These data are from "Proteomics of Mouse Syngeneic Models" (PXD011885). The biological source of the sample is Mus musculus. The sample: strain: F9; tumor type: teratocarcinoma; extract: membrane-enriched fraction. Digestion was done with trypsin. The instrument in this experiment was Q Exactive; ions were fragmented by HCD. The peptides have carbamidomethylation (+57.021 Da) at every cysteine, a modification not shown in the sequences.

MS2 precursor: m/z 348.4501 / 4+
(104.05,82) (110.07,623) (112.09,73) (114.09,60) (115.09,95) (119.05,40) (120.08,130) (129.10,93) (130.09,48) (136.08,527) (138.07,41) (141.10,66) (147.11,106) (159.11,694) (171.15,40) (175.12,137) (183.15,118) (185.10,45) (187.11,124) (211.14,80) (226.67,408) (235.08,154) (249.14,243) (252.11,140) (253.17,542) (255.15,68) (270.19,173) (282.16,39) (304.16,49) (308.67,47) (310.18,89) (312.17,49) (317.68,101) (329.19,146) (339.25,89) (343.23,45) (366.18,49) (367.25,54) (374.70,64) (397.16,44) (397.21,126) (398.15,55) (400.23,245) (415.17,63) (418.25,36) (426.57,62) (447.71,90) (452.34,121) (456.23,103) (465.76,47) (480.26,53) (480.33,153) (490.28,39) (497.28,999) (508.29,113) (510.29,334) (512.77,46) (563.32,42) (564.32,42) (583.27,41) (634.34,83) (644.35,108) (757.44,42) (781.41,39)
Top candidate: LRPLYNHPAGPR 0.99
Modifications: none
Calculated monoisotopic mass: 1389.7630 Da
Bonds covered: 10 of 11
Residues whose order the peaks leave open: G10-P11
What each peak is:
  110.07 imm H
  112.09 imm R-NH3
  136.08 imm Y
  175.12 y1
  183.15 internal-PL-CO
  211.14 internal-PL
  249.14 y5++
  252.11 internal-NH
  253.17 b2-NH3
  255.15 y2-NH3
  270.19 b2
  312.17 y3-NH3
  317.68 y6++
  329.19 y3
  339.25 a3
  366.18 y7-NH3++
  367.25 b3
  374.70 y7++
  400.23 y4
  415.17 internal-YNH
  426.57 y11+++
  447.71 y8-NH3++
  452.34 a4
  456.23 y8++
  480.26 y5-NH3
  480.33 b4
  497.28 y5
  512.77 y9++
  634.34 y6
  757.44 b6